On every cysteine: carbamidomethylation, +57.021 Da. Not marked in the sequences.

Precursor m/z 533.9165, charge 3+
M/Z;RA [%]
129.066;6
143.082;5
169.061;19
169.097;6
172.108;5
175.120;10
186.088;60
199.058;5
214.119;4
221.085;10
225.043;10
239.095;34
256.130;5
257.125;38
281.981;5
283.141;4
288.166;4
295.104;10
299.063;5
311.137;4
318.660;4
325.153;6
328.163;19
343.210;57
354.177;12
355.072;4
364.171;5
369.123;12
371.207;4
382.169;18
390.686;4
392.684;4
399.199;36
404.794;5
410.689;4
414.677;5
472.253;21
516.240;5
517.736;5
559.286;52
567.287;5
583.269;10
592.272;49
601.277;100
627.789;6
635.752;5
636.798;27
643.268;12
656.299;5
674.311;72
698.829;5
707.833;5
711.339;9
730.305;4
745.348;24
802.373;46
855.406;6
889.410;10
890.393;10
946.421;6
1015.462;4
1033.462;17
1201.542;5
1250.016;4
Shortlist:
- GQAAAPASGSGADSEPAR, 99%
PTMs: none | Source protein: Tripartite motif-containing protein 55 (TRIM55, Q9BYV6) | Taxon: Homo sapiens | Stretches of unproven order: G1-Q2, P6-A7, P16-A17
Explained peaks:
y1: 175.120
y3: 343.210
y3++: 172.108
y4: 472.253
y5: 559.286
y6: 674.311
y7: 745.348
y8: 802.373
y9: 889.410
y10: 946.421
y11: 1033.462
y13: 1201.542
y13++: 601.277
y14++: 636.798
y16++: 707.833
b2: 186.088
b3: 257.125
b4: 328.163
b5: 399.199
b7: 567.287
b9: 711.339
b11: 855.406
y6-H2O: 656.299
y7-H2O++: 364.171
y8-H2O++: 392.684
y13-H2O++: 592.272
y14-H2O++: 627.789
y16-H2O++: 698.829
b2-NH3: 169.061
b4-NH3: 311.137
b5-NH3: 382.169
a5: 371.207
internal GA: 129.066
internal AA: 143.082
internal AP: 169.097
internal AAA: 214.119
internal PAS: 256.130

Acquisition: Sample organism: Homo sapiens. These are HCD spectra.